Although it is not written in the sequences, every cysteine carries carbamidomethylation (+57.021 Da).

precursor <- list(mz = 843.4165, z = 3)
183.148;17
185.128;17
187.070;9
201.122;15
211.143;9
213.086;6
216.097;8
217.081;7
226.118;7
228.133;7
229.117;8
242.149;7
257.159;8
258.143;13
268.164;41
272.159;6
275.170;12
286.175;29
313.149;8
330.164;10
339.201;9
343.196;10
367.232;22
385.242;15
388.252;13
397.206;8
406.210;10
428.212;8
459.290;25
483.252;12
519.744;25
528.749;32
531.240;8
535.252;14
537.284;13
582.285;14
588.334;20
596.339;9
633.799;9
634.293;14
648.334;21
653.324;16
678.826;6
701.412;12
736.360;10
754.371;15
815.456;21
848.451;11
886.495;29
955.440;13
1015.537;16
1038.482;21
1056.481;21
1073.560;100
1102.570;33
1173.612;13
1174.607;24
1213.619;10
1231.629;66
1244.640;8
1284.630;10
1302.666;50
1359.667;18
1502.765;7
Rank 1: PIGEGQATSNTIDAASEANLEALQK [very strong]
Theoretical neutral mass: 2527.2402 Da
Matched intensity: 41%
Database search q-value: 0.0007
Neutral mass: 2527.228 Da
Stretches of unproven order: P1-I2, G5-Q6, S9-N10, Q24-K25
Explained peaks:
ion	m/z
b3	268.164
y10	1102.570
y8	886.495
y4	459.290
y7	815.456
b11	1056.481
b11-H2O	1038.482
y5	588.334
y13	1359.667
a2	183.148
y9	1015.537
b7	653.324
b8	754.371
b6	582.285
y11	1173.612
y2-NH3	258.143
b10	955.440
y3	388.252
y6	701.412
y2	275.170
internal TID	330.164
b8-H2O	736.360
b2	211.143
b4	397.206
y2-H2O	257.159
internal EANL	428.212
y12	1244.640

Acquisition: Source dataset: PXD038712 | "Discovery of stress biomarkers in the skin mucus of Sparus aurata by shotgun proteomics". The sample was obtained from Sparus aurata. Conditions of this sample: material: skin mucus; treatment: hypoxia. Proteins were cut into peptides with trypsin. Instrument: Q Exactive.